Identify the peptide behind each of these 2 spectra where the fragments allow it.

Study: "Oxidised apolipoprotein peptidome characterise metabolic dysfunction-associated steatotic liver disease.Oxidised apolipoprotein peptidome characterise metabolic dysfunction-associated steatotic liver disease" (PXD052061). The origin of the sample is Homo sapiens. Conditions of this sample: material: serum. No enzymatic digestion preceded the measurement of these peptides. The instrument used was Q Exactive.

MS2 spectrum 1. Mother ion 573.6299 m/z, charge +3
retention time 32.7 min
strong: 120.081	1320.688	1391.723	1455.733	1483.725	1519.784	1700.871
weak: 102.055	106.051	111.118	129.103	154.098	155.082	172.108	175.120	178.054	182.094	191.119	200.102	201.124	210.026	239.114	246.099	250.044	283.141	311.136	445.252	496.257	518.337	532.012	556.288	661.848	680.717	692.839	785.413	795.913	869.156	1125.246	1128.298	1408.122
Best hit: QAGAAGSRMNFRPGVLS (high, 90%)
Explained intensity: 49%
Protein: Inter-alpha-trypsin inhibitor heavy chain H4 (ITIH4, Q14624)
Residues: 650-666
Taxon: Homo sapiens
Neutral mass: 1717.868 Da
Annotation: y1 (106.051), y8²⁺ (445.252), y12 (1320.688), y13 (1391.723), y15 (1519.784), y16²⁺ (795.913), b2 (200.102), y2-H2O (201.124), b2-H2O (182.094), b3-H2O (239.114), b4-NH3 (311.136), b14-NH3²⁺ (692.839), b15-NH3 (1483.725), a2 (172.108), internal-PG (155.082), F immonium (120.081)

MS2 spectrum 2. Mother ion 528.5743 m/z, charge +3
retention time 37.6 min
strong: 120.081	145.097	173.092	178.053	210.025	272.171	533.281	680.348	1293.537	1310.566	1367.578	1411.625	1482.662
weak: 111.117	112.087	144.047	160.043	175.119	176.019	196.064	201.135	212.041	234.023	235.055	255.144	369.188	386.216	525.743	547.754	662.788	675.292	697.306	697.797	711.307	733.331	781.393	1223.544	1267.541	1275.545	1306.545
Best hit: none found
Neutral mass: 1582.701 Da